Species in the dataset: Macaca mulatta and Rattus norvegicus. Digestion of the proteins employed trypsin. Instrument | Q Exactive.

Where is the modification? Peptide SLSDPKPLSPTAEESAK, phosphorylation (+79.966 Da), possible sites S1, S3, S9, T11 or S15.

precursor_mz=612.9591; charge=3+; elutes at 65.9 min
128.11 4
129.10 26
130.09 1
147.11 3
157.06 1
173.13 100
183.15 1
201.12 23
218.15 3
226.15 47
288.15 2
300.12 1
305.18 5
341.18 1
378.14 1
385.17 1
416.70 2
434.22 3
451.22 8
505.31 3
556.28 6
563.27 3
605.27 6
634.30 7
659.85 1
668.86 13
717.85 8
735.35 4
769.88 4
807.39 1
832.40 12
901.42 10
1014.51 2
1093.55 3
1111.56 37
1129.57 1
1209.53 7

The answer is S9, corresponding to SLSDPKPLS(+79.97)PTAEESAK. A fit to y8++ at 416.70, y7 at 735.35 and y8 at 832.40 is obtained with S9 and not with T11. Checked against y11++ at 605.27 and y11 at 1209.53: S9 fits, no fit for S3. Fits S9, not S15: y3 at 305.18, y6 at 634.30 and y8 at 832.40.

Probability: 99%
What each peak is:
  147.11 y1 +K
  218.15 y2 +A
  305.18 y3 +S
  434.22 y4 +E
  563.27 y5 +E
  634.30 y6 +A
  735.35 y7 +T
  832.40 y8 +P
  416.70 y8++
  1209.53 y11 +PLS(+79.97)
  605.27 y11++
  717.85 y13++ +PK
  201.12 b2 +SL
  288.15 b3 +S
  129.10 y1-H2O
  130.09 y1-NH3
  901.42 y9-H3PO4
  451.22 y9-H3PO4++
  1014.51 y10-H3PO4
  1111.56 y11-H3PO4
  556.28 y11-H3PO4++
  668.86 y13-H3PO4++
  769.88 y15-H3PO4++
  385.17 b4-H2O
  173.13 a2
  226.15 int PK
  300.12 int SDP
  341.18 int DPK
  378.14 int PLS(+79.97)